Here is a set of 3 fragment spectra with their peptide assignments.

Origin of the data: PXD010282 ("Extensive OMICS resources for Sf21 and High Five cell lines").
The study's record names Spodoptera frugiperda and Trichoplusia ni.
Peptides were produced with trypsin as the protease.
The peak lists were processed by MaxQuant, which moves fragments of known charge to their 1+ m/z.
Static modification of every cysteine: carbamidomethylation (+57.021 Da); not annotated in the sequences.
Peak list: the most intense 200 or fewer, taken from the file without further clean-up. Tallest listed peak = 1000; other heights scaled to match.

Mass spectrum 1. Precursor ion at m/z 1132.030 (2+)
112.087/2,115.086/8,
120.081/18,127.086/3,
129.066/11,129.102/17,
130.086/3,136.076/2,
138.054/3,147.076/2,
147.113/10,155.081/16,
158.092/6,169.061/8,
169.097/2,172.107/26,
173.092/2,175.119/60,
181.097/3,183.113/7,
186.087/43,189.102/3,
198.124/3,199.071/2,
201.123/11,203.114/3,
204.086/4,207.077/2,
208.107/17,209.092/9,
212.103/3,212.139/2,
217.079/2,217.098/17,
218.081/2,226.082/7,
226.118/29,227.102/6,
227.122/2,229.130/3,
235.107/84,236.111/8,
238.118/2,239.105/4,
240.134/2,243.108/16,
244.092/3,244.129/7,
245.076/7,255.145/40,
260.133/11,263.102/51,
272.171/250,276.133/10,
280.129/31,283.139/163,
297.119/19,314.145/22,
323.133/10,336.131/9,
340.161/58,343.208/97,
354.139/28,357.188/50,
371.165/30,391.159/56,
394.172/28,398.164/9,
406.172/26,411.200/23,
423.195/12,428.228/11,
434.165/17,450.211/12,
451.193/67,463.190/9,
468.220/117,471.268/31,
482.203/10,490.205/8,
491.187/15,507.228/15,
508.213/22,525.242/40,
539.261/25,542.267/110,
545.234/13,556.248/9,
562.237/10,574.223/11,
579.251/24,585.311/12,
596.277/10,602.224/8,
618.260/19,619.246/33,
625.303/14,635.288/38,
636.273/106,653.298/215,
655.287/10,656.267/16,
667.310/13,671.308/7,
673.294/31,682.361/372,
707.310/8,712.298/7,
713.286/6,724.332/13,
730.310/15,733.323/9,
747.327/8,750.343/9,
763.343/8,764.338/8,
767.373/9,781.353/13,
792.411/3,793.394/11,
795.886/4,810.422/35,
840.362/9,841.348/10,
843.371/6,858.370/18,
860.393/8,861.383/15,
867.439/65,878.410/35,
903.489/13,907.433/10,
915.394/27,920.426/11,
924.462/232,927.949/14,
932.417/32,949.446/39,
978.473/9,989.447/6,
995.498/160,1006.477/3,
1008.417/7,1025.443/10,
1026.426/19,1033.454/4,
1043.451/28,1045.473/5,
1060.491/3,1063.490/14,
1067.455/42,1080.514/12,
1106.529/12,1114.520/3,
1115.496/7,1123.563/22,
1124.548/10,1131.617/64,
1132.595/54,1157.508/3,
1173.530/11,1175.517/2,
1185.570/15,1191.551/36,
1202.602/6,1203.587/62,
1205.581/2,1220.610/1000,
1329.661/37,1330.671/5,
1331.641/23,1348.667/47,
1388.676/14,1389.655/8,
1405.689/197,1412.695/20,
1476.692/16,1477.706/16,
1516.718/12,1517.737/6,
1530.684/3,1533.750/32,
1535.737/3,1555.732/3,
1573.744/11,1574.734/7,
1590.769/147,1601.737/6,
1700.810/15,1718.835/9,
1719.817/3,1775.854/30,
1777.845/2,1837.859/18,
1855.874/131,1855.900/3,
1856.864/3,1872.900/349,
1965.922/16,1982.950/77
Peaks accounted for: {"112.087": "imm. R-NH3", "120.081": "imm. F", "127.086": "internal PG-CO", "129.066": "internal AG", "155.081": "internal PG", "158.092": "y1-NH3", "169.097": "internal AP", "175.119": "y1", "186.087": "internal GQ", "198.124": "internal QP-CO", "212.103": "internal PN", "226.118": "internal QP", "227.122": "internal QP 13C", "235.107": "a2", "236.111": "a2 13C", "243.108": "internal NQ", "255.145": "y2-NH3", "263.102": "b2", "272.171": "y2", "276.133": "internal FQ", "283.139": "internal QPG", "314.145": "internal QGQ", "340.161": "internal QPN", "343.208": "y3", "371.165": "internal GQGQ", "391.159": "b3", "411.200": "internal QPGQ", "468.220": "internal QPNQ", "471.268": "y4", "525.242": "internal PGQGQG", "545.234": "b5", "585.311": "y5", "655.287": "b6-H2O", "656.267": "b6-NH3", "673.294": "b6", "682.361": "y6", "712.298": "b7-H2O", "713.286": "b7-NH3", "730.310": "b7", "767.373": "y15++", "793.394": "y7-NH3", "795.886": "y16++", "810.422": "y7", "840.362": "b8-H2O", "841.348": "b8-NH3", "858.370": "b8", "867.439": "y8", "907.433": "y9-NH3", "915.394": "b9", "924.462": "y9", "978.473": "y10-NH3", "995.498": "y10", "1025.443": "b10-H2O", "1026.426": "b10-NH3", "1043.451": "b10", "1106.529": "y11-NH3", "1123.563": "y11", "1203.587": "y12-NH3", "1220.610": "y12", "1331.641": "y13-NH3", "1348.667": "y13", "1405.689": "y14", "1516.718": "y15-NH3", "1533.750": "y15", "1573.744": "y16-NH3", "1574.734": "y16-NH3 13C", "1590.769": "y16", "1718.835": "y17", "1775.854": "y18", "1855.874": "y19-NH3", "1856.864": "y19-NH3 13C", "1872.900": "y19"}
Likeliest peptide: N[Deamidated]FQPGQGQGQPQAGGQPNQAPR
Estimated confidence: high
Alternative assignments: none in contention

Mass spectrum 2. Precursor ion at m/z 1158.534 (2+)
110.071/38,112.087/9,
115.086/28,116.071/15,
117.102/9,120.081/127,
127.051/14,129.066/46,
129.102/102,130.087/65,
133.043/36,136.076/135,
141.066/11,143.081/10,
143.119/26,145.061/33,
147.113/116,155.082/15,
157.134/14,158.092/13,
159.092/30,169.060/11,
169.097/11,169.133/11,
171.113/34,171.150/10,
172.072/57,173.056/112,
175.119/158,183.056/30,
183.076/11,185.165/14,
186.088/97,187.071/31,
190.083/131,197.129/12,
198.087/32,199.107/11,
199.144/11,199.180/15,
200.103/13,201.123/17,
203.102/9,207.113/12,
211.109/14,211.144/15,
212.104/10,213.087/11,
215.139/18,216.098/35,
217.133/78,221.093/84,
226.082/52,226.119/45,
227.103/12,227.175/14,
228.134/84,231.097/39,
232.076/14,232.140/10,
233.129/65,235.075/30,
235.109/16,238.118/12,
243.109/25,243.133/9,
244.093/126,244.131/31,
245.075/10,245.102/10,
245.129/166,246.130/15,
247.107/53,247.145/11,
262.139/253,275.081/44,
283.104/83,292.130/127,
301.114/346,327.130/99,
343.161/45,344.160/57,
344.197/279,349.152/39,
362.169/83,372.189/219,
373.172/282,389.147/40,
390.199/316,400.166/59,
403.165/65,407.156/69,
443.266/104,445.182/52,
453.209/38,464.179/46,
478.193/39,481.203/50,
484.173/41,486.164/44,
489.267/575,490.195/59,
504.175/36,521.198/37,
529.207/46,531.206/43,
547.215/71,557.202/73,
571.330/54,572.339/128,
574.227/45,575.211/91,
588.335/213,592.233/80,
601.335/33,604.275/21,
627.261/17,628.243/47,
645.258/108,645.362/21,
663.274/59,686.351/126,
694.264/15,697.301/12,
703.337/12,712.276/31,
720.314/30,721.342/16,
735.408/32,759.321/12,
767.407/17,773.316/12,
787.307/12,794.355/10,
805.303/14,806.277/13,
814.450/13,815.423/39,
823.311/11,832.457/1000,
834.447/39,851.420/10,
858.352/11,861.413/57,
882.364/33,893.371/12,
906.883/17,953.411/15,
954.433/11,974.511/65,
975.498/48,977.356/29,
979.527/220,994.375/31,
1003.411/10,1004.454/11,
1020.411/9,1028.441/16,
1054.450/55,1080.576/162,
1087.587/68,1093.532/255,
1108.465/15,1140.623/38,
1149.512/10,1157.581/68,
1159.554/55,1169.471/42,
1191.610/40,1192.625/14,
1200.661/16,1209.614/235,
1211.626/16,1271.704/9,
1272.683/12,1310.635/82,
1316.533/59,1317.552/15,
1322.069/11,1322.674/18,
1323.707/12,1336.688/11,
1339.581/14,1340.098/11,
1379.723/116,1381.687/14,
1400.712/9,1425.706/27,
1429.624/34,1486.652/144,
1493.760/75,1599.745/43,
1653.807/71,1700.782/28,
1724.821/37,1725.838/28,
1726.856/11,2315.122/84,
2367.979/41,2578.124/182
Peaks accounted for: {"115.086": "internal AA-CO", "120.081": "imm. F", "129.066": "internal GA", "129.102": "y1-H2O", "130.087": "y1-NH3", "133.043": "imm. C(cam)", "136.076": "imm. Y", "143.081": "internal AA", "143.119": "internal GI-CO", "145.061": "a2", "147.113": "y1", "158.092": "internal GQ-CO", "171.113": "internal GI", "171.150": "internal VV-CO", "172.072": "internal NG", "173.056": "b2", "186.088": "internal GQ", "199.144": "internal VV", "200.103": "internal GAA", "203.102": "internal ET-CO", "213.087": "internal ET-H2O", "215.139": "internal IE-CO", "216.098": "internal QD-CO", "217.133": "internal FP-CO", "221.093": "internal YG", "228.134": "internal VQ", "231.097": "internal ET", "232.076": "internal AC", "243.133": "internal IE", "244.093": "internal QD", "244.131": "y2-H2O", "245.129": "internal FP", "246.130": "internal FP 13C", "247.145": "internal FV", "262.139": "y2", "275.081": "internal CN", "283.104": "b3-H2O", "292.130": "internal QY", "301.114": "b3", "343.161": "internal VQD", "344.197": "internal PFV", "349.152": "internal GQY", "372.189": "y3-H2O", "373.172": "y3-NH3", "390.199": "y3", "443.266": "internal PFVV", "464.179": "b4", "489.267": "y4", "504.175": "b5-NH3", "521.198": "b5", "574.227": "b6-H2O", "575.211": "b6-NH3", "588.335": "y5", "592.233": "b6", "645.258": "b7-H2O", "663.274": "b7", "686.351": "internal PFVVQD", "735.408": "y6", "805.303": "b8-H2O", "806.277": "b8-NH3", "814.450": "y7-H2O", "815.423": "y7-NH3", "823.311": "b8", "832.457": "y7", "979.527": "y8", "994.375": "b10", "1080.576": "y9", "1191.610": "y10-H2O", "1209.614": "y10", "1379.723": "y12", "1493.760": "y13", "1653.807": "y14", "1724.821": "y15", "1725.838": "y15 13C", "1726.856": "y15 13C2"}
Likeliest peptide: N[Deamidated]GQYGAACNGIETFPFVVQDK
Estimated confidence: high
Alternative assignments: none in contention

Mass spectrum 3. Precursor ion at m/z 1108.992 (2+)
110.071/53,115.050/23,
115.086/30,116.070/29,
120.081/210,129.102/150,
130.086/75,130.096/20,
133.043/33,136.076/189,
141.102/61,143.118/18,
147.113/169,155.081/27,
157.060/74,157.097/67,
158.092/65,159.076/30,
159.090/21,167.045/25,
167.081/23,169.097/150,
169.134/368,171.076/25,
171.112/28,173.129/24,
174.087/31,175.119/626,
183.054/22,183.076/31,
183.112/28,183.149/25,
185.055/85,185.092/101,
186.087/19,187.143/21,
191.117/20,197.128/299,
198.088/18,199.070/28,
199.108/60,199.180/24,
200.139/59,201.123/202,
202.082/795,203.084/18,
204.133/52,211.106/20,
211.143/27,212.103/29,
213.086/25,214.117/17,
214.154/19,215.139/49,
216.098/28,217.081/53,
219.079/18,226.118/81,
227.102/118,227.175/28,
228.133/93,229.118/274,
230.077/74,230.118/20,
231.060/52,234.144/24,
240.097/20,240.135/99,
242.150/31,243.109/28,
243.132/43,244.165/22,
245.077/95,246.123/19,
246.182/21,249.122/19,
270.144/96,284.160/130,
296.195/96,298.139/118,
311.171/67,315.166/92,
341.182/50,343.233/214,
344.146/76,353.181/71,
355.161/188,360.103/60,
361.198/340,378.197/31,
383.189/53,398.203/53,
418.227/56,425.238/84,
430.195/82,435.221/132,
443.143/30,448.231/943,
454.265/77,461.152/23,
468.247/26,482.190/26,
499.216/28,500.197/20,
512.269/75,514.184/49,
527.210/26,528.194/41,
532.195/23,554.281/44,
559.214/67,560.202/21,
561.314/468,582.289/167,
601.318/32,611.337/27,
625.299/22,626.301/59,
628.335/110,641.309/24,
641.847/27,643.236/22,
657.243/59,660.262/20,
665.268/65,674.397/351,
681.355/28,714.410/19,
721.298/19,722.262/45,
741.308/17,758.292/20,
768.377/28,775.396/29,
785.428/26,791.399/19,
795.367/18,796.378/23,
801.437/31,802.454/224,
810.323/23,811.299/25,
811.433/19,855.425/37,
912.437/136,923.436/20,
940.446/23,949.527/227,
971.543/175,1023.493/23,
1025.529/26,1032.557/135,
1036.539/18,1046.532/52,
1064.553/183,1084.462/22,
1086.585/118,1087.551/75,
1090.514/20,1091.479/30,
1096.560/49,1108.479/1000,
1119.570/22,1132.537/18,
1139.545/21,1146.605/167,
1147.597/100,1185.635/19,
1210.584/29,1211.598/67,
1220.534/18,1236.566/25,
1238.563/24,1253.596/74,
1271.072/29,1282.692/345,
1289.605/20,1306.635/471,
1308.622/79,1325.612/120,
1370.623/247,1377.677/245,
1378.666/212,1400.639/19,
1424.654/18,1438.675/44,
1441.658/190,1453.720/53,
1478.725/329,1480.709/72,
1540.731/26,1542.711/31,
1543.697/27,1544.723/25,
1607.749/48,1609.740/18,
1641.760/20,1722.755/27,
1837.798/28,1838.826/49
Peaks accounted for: {"120.081": "imm. F", "133.043": "imm. C(cam)", "158.092": "y1-NH3", "159.090": "imm. W", "174.087": "a2", "175.119": "y1", "185.055": "b2-NH3", "202.082": "b2", "203.084": "b2 13C", "298.139": "b3-NH3", "315.166": "b3", "344.146": "internal LDD", "360.103": "internal DDE", "361.198": "y2", "430.195": "b4", "448.231": "y3", "461.152": "internal DDET", "527.210": "b5-H2O", "528.194": "b5-NH3", "561.314": "y4", "657.243": "b6-NH3", "674.397": "y5", "758.292": "b7-NH3", "785.428": "y6-NH3", "802.454": "y6", "949.527": "y7", "1032.557": "y8-CH4SO", "1096.560": "y8", "1146.605": "y9-CH4SO", "1306.635": "y10-CH4SO", "1370.623": "y10", "1377.677": "y11-CH4SO", "1424.654": "y11-NH3", "1441.658": "y11", "1478.725": "y12-CH4SO", "1542.711": "y12"}
Likeliest peptide: SNLDDETACNM[Oxidation]FQLLSWR selected as M+1
Estimated confidence: very high
Alternative assignments: none in contention